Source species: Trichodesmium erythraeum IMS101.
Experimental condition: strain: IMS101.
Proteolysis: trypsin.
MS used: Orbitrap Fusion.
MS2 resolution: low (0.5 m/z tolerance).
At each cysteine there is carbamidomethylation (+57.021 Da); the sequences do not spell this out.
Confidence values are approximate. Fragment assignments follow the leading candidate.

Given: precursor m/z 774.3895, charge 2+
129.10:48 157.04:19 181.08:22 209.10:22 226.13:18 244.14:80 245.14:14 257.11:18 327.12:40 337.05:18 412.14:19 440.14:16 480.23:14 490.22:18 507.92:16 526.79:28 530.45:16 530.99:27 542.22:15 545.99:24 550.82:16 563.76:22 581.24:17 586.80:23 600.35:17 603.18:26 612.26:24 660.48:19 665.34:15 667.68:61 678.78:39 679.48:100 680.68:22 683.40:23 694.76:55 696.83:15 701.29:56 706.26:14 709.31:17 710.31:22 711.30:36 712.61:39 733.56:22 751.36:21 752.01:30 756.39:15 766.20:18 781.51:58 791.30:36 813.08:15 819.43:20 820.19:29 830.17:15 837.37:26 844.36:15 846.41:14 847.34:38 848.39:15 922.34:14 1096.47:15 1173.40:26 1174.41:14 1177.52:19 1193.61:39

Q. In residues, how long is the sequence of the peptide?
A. Residues: 13.

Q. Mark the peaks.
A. {"y2": 244.14, "y6": 683.40, "y7": 846.41, "y9": 1096.47, "y10": 1193.61, "y1-H2O": 129.10, "y2-H2O": 226.13, "y6-H2O": 665.34, "b2-H2O": 209.10, "b7-H2O": 847.34, "b10-H2O": 1173.40, "a3": 327.12, "b10-H2O M+1": 1174.41}

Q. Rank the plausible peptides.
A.
  EPKPSYYPNDIPK, confident, 99%